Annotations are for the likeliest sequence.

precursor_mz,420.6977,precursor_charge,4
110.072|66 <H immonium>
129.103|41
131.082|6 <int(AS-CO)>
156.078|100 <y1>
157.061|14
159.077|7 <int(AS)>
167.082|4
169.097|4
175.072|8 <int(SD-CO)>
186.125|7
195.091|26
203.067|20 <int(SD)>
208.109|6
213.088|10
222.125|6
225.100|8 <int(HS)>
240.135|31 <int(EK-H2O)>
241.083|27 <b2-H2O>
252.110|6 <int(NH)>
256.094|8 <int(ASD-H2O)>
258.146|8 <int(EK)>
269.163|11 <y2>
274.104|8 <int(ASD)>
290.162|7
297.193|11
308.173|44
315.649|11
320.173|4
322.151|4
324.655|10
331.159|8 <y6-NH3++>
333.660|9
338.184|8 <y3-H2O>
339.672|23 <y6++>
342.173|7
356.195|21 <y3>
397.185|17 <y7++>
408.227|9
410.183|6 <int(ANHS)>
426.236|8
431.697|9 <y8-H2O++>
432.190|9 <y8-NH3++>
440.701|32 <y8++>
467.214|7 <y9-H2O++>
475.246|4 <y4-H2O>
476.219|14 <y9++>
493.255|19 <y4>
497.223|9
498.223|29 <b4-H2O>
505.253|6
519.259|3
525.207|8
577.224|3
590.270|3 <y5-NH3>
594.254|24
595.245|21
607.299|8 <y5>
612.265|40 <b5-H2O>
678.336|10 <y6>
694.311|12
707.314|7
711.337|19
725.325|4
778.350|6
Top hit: EEEKNVASDANHSLH
ID confidence: firm
Mods: none
Calculated mass: 1678.7547 Da
Precursor mass error: +4.2 ppm
Share of listed intensity explained: 61%
Bonds covered: 9 of 14
From protein: Zinc finger and BTB domain-containing protein 39 (ZBTB39, O15060)
Species: Homo sapiens
Neutral mass: 1678.762 Da
Residues the ladder does not order: E1-V6

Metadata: Sample source (organism): Homo sapiens. MS/MS fragmentation: HCD.